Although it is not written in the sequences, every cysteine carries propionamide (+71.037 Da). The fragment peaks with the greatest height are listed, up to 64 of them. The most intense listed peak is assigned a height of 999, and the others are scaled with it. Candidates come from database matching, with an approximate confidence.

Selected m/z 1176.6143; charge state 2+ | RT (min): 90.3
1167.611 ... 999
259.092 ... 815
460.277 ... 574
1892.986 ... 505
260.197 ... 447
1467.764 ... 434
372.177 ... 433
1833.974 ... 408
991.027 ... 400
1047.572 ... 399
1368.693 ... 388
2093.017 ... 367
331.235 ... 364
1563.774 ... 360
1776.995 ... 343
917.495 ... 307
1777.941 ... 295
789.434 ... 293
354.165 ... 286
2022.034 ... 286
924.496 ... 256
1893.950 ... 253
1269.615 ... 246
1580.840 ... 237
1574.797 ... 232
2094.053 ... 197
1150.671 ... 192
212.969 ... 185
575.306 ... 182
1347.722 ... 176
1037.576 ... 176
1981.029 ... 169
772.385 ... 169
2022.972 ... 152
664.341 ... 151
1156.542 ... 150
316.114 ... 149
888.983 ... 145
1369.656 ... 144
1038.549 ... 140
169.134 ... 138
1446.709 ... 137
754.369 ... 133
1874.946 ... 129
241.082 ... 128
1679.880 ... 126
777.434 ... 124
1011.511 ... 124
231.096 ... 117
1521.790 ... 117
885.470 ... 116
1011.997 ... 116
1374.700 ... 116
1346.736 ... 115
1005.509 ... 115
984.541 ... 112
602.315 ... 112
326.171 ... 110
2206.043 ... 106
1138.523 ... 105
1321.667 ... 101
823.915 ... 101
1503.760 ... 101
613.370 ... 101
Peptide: EEIFGPVLVVLETDTLDEAIK, carrying a sodium ion in place of a proton (+21.982 Da) at an undetermined site
Match probability: 90%
Alternatives: none found
Protein: Methylmalonate-semialdehyde/malonate-semialdehyde dehydrogenase [acylating], mitochondrial (ALDH6A1, Q07536); Location: 418-438; Organism: Bos taurus; Precursor neutral mass: 2351.214 Da
Ion assignments:
- a2, 231.096
- b2-18, 241.082
- b2, 259.092
- y2, 260.197
- internal-DEA, 316.114
- y3, 331.235
- b3-18, 354.165
- b3, 372.177
- y4, 460.277
- y5, 575.306
- b7-18, 754.369
- b7, 772.385
- y7, 789.434
- b8, 885.470
- y16^2, 888.983
- y17^2, 917.495
- b9, 984.541
- y18^2, 991.027
- y9, 1005.509
- y19-18^2, 1038.549
- y19^2, 1047.572
- y10-18, 1138.523
- y10, 1156.542
- p-18^2, 1167.611
- y11, 1269.615
- b12, 1347.722
- y12, 1368.693
- y13, 1467.764
- b14, 1563.774
- y14, 1580.840
- y15, 1679.880
- b16, 1777.941
- y17, 1833.974
- b17-18, 1874.946
- y18, 1981.029
- b19, 2093.017

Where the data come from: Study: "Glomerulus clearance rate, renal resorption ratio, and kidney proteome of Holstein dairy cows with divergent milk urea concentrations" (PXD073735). The analysed material came from Bos taurus. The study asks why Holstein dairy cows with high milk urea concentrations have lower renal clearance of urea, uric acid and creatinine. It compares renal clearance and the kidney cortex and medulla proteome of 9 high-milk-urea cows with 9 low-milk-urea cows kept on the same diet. The sample: strain: German Holstein; material: kidney cortex and medulla; medium: total mixed ration, 15% crude protein. The enzyme used for digestion was trypsin. Measured on Q Exactive HF.